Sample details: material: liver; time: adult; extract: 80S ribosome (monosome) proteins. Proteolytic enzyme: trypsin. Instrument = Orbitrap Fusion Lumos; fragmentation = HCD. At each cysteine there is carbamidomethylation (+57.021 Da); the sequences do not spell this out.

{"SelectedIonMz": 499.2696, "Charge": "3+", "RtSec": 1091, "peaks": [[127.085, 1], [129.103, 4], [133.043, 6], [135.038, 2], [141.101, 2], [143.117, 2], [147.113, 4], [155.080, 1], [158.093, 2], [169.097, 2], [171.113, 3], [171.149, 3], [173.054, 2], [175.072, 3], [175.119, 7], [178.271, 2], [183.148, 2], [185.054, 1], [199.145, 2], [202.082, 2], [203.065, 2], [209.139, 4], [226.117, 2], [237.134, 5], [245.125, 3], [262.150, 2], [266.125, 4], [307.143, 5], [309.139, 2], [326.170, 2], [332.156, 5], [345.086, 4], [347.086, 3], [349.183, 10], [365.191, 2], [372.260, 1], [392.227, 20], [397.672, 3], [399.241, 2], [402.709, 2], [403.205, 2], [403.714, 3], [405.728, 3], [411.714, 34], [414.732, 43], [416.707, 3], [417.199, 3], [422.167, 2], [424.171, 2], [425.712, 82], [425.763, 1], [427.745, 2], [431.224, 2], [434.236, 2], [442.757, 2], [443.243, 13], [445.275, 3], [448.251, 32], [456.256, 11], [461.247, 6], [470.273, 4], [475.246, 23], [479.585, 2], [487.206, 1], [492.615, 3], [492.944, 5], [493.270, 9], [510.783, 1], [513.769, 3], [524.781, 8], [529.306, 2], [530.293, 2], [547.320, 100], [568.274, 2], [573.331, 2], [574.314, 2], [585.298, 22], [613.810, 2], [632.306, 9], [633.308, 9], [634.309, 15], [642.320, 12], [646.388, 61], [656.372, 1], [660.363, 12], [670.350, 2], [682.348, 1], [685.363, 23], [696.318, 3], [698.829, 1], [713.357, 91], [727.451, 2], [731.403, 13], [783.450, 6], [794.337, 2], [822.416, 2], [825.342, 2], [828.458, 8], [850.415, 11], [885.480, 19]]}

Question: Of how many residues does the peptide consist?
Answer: Peptide length = 14 residues.

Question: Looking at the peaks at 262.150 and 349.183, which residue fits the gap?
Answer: The spacing of 87.033 matches serine (S), whose residue mass is 87.032.

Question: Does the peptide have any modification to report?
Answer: The answer is no.

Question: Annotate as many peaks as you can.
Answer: 175.119 is y1, 262.150 is y2, 349.183 is y3, 448.251 is y4, 547.320 is y5, 646.388 is y6, 783.450 is y7, 392.227 is y7^2+, 427.745 is y8^2+, 456.256 is y9^2+, 513.769 is y10^2+, 613.810 is y12^2+, 670.350 is y13^2+, 470.273 is b4, 585.298 is b5, 642.320 is b6, 713.357 is b7, 850.415 is b8, 425.712 is b8^2+, 475.246 is b9^2+, 524.781 is b10^2+, 574.314 is b11^2+, 158.093 is y1-17, 245.125 is y2-17, 332.156 is y3-17, 431.224 is y4-17, 529.306 is y5-18, 530.293 is y5-17, 127.085 is b2-17^2+, 568.274 is b5-17, 416.707 is b8-18^2+, 417.199 is b8-17^2+, 685.363 is a7, 822.416 is a8, 493.270 is p-18^3+, 171.149 is int VV-28, 173.054 is int DG, 175.072 is int SS, 199.145 is int VV, 209.139 is int HV-28, 237.134 is int HV, 266.125 is int GAH, 365.191 is int GAHV

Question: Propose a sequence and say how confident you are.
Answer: RLAEDGAHVVVSSR, probability 0.99
Probable co-eluting peptide: IGPASQGLQK, charge 2, m/z 499.78; its peaks: 147.113 is y1, 171.113 is b2, 445.275 is y4, 573.331 is y5, 660.363 is y6, 731.403 is y7, 828.458 is y8, 885.480 is y9